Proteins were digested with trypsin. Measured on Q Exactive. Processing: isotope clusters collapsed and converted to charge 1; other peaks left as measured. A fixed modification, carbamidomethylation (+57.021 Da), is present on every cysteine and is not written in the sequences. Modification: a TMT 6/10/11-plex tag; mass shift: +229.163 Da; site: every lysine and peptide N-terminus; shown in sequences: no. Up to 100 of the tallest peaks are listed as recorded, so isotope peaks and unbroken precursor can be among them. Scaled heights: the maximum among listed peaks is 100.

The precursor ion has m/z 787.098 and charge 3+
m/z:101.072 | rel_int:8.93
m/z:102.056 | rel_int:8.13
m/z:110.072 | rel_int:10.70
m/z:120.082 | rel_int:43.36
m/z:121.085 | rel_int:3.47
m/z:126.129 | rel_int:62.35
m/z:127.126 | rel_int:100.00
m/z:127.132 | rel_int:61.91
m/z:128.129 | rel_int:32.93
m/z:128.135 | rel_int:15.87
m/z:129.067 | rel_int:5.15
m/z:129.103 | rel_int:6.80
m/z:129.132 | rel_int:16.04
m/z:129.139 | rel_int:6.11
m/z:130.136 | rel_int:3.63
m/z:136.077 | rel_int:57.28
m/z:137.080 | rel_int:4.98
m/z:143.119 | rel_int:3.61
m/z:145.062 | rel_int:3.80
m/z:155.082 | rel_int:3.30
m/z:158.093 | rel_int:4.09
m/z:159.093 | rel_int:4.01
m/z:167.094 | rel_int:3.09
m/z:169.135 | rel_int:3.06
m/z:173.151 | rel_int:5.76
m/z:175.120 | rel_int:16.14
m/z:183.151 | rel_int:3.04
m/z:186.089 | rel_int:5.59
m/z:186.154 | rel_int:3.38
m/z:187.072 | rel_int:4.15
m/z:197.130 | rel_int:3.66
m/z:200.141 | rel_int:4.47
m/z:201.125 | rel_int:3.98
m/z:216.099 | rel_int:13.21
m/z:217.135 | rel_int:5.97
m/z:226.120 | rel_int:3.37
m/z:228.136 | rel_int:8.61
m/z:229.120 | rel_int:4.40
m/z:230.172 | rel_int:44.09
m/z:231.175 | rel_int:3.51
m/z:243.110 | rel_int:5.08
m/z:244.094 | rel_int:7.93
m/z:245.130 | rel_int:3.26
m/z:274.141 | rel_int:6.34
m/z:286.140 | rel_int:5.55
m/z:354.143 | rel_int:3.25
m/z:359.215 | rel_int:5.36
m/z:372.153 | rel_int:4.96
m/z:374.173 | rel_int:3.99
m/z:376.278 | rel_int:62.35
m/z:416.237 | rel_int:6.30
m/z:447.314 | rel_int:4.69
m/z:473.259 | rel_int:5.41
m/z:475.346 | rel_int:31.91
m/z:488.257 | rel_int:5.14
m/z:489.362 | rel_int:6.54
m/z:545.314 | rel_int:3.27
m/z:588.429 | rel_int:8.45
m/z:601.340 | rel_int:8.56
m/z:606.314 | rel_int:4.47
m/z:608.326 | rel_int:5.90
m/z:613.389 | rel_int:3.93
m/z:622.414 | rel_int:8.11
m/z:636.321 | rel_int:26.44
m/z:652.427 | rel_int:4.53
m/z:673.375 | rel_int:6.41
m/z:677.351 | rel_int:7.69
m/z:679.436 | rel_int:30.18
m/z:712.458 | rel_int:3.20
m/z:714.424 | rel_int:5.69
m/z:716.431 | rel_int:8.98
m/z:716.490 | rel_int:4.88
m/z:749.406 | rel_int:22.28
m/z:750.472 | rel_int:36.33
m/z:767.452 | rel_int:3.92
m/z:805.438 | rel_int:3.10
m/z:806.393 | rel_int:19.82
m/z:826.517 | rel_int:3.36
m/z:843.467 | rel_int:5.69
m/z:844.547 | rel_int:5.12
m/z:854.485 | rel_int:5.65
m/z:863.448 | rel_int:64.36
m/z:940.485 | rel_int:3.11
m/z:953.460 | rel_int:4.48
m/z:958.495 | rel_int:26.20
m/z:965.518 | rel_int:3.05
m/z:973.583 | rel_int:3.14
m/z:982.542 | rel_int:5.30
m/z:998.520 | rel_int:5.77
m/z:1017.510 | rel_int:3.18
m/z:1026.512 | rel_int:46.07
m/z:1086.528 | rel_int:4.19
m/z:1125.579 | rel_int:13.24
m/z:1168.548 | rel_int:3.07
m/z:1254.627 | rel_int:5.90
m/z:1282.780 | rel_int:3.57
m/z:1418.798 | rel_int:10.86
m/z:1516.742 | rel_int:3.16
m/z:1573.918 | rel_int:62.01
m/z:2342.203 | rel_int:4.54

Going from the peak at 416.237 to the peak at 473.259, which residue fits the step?
The two peaks differ by 57.022; this matches glycine (G), residue mass 57.021.

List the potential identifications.
ADGYINYVEGANIAGFVK (0.99)

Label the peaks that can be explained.
101.072  GA-CO internal
102.056  imm(E)
120.082  imm(F)
121.085  imm(F) isotope
126.129  reporter
127.126  reporter
127.132  reporter
128.129  reporter
128.135  reporter
129.067  GA internal
129.132  reporter
129.139  reporter
130.136  reporter
136.077  imm(Y)
137.080  imm(Y) isotope
158.093  AN-CO internal
186.089  AN internal
187.072  EG internal
200.141  IN-CO internal
201.125  VE-CO internal
228.136  IN internal
229.120  VE internal
230.172  whole tag
231.175  whole tag isotope
243.110  GAN internal
286.140  VEG internal
372.153  EGAN internal
376.278  y1
416.237  b2
473.259  b3
475.346  y2
608.326  a4
622.414  y3
636.321  b4
679.436  y4
749.406  b5
750.472  y5
863.448  b6
998.520  a7
1026.512  b7
1125.579  b8
1254.627  b9